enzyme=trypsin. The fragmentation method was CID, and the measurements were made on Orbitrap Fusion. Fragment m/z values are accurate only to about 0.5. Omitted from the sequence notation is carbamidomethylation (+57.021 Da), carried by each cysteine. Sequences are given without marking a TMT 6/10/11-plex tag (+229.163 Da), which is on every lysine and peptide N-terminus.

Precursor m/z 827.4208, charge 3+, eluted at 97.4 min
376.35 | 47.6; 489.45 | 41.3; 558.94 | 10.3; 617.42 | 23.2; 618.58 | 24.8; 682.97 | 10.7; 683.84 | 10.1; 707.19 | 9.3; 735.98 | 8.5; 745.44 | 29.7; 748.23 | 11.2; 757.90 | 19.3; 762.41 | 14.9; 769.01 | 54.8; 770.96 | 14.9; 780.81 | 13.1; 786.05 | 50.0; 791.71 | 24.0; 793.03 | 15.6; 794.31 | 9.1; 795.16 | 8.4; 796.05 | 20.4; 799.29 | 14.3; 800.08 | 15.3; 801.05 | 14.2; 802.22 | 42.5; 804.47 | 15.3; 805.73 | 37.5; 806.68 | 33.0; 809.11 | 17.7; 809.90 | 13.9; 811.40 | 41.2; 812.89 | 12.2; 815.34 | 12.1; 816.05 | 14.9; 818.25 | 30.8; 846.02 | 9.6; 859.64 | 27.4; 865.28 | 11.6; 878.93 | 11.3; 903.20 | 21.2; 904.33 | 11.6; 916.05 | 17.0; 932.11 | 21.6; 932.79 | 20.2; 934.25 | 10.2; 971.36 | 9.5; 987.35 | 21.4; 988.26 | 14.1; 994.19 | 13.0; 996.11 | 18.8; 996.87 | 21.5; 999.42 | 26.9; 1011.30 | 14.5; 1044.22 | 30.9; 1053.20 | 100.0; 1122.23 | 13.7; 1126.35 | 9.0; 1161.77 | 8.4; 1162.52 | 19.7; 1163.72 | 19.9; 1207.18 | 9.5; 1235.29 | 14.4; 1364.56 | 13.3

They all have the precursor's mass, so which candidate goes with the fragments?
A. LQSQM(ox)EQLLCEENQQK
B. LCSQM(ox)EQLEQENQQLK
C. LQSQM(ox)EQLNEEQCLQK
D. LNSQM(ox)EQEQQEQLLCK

B. Looking at matched b and y ions, we get 1 for A, 12 for B, 3 for C and 2 for D.

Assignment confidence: 0.99
Fragment assignments: y1 376.35, y2 489.45, y7 2+ 558.94, y3 617.42, b8 2+ 618.58, b9 2+ 682.97, y4 745.44, b11 2+ 811.40, y5 859.64, b5 865.28, b13 2+ 932.79, b14 2+ 996.87, b15-H2O 2+ 1044.22, b15 2+ 1053.20, b9 1364.56